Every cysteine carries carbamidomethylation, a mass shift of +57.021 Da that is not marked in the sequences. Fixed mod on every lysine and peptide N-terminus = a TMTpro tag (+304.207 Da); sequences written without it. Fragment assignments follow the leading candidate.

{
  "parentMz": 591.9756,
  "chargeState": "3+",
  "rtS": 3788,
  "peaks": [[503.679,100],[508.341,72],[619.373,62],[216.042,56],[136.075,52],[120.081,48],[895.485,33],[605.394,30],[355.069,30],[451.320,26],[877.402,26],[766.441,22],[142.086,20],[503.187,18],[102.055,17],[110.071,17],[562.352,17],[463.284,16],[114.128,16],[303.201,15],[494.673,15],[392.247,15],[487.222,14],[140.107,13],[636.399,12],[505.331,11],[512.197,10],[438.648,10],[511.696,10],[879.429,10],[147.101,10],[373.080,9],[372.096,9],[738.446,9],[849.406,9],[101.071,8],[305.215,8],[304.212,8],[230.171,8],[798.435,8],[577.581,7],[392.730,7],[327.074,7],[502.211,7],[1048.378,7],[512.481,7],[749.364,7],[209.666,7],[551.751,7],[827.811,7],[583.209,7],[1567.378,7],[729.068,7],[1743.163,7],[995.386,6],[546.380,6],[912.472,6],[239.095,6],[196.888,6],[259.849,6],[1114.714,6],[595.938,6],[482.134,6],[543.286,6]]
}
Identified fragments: 101.071 Q immonium | 102.055 E immonium | 120.081 F immonium | 136.075 Y immonium | 216.042 Y(ph) immonium | 305.215 cleaved tag | 392.247 b1 | 451.320 y1 | 463.284 b2 | 508.341 y2 | 562.352 b3 | 619.373 b4 | 636.399 y3 | 738.446 a5 | 766.441 b5 | 879.429 y4 | 895.485 b6
Candidate: SAVGFEY[Phospho]QGK
ID confidence: 0.99
Monoisotopic mass: 1772.8995 Da | Precursor error: +3.1 ppm | Matched intensity: 46% | Bond coverage: 9 of 9 | Source protein: Src substrate cortactin (CTTN, Q14247) | Residues the ladder does not order: none

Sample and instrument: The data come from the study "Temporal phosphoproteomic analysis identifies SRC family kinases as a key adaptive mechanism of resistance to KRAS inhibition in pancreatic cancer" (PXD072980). Source species: Homo sapiens. Conditions of this sample: strain: SU.86.86; material: pancreatic cancer cells. Digestion: trypsin. Precursors were fragmented using HCD; instrument: Orbitrap Exploris 480.